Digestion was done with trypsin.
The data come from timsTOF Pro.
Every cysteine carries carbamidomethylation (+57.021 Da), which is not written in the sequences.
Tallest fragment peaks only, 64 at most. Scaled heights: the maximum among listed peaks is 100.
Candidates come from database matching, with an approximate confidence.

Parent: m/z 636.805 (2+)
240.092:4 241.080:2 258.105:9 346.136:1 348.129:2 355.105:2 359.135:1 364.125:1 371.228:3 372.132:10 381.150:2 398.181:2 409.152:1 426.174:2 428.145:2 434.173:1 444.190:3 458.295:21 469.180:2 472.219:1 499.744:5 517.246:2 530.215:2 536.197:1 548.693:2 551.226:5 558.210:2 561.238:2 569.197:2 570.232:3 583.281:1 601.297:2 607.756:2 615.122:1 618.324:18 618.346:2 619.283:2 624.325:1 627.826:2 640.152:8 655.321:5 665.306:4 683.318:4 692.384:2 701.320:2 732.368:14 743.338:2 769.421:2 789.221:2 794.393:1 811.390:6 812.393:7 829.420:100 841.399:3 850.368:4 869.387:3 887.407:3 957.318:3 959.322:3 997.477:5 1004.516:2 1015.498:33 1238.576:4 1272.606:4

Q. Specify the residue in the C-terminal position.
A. It is lysine (K).

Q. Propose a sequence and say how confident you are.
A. EQWPNCPTLK (99%)

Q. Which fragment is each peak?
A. {"y(7)": 829.42, "y(8)": 1015.50, "y(4)": 458.30, "y(5)": 618.32, "y(6)": 732.37, "int PNC": 372.13, "b(2)": 258.11, "y(7)-NH3": 812.39, "y(8)-NH3++": 499.74, "int PNCPTL": 683.32, "parent": 1272.61, "int PNCPT": 570.23, "b(3)": 444.19, "y(5)-NH3": 601.30, "b(3)-H2O": 426.17, "b(2)-NH3": 241.08, "int WPN": 398.18, "int WPNC": 558.21, "int CPTL": 472.22, "int CPT": 359.14}

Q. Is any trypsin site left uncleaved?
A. The peptide contains none.

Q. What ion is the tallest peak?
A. The identity of the m/z 829.420 peak is y(7): the last 7 residues (PNCPTLK), charge 1+.

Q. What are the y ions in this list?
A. y4, y5, y6, y7 and y8.

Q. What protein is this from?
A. Cathepsin B (LOC113060627, A0A6P6LPT0, Carassius auratus), residues 87 to 96; it is shared, with other genes numbering 17.